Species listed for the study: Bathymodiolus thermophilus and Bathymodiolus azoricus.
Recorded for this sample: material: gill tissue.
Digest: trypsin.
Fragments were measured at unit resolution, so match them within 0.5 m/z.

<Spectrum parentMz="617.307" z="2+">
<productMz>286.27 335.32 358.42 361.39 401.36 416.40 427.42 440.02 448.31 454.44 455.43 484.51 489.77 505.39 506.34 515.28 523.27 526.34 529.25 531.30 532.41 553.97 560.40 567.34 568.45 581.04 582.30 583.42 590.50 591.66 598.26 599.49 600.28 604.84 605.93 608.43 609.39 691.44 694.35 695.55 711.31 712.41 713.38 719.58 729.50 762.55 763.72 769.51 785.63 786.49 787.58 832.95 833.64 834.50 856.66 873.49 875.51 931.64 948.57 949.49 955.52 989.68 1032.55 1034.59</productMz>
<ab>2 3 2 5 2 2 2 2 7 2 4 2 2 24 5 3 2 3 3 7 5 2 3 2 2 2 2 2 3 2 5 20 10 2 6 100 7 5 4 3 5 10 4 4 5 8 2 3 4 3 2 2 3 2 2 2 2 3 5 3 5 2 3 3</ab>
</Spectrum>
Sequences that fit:
#1 GDIDNTIGSSVR [0.99]
Mods: none; Formula: C49H84N16O21; Calculated monoisotopic mass: 1232.5997 Da; Backbone bonds with an ion: 6 of 11; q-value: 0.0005; Measured neutral mass: 1232.599 Da
Labelled peaks:
608.43  precursor-H2O 2+
505.39  y(5)
599.49  b(6)-NH3
712.41  b(7)-NH3
448.31  y(4)
506.34  y(5) iso1
948.57  y(9)
361.39  y(3)
729.50  b(7)
713.38  b(7)-NH3 iso1
719.58  y(7)
949.49  y(9) iso1
786.49  b(8)
833.64  y(8)
515.28  b(5)
931.64  y(9)-NH3
769.51  b(8)-NH3
834.50  y(8) iso1
401.36  b(4)
873.49  b(9)
787.58  b(8) iso1
286.27  b(3)